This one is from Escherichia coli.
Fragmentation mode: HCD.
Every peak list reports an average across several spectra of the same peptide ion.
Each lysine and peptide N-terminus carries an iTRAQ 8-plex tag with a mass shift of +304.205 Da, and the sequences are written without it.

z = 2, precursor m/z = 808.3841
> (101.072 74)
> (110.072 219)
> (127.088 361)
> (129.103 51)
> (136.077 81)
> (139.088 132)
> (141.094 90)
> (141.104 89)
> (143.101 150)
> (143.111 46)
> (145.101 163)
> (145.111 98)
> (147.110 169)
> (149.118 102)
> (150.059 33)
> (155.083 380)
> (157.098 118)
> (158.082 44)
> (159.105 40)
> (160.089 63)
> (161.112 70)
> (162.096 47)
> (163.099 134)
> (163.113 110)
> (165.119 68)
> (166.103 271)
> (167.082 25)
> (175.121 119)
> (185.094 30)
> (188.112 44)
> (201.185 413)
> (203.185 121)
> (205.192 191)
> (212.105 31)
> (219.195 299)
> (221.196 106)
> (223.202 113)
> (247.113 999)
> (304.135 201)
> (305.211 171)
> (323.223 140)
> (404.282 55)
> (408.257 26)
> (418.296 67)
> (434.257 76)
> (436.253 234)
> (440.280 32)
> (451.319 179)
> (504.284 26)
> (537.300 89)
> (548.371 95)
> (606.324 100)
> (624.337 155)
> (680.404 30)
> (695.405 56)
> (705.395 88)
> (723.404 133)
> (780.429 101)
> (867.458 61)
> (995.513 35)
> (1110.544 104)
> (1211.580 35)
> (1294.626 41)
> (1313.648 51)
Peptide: MTSVGSQDTTGPM
Match confidence: 99%
Alternative assignments: nothing close
Theoretical neutral mass: 1614.7536 Da
Cleavages seen: 12 of 12
Source protein: Aconitate hydratase B (acnB, P36683)
Position in protein: 408-420
Assigned peaks:
* 101.07 = imm Q
* 150.06 = y(1)
* 247.11 = y(2)
* 304.14 = y(3)
* 305.21 = cleaved tag
* 408.26 = a(1)
* 436.25 = b(1)
* 537.30 = b(2)
* 606.32 = b(3)-H2O
* 624.34 = b(3)
* 695.41 = a(4)
* 705.40 = b(4)-H2O
* 723.40 = b(4)
* 780.43 = b(5)
* 867.46 = b(6)
* 995.51 = b(7)
* 1110.54 = b(8)
* 1211.58 = b(9)
* 1294.63 = b(10)-H2O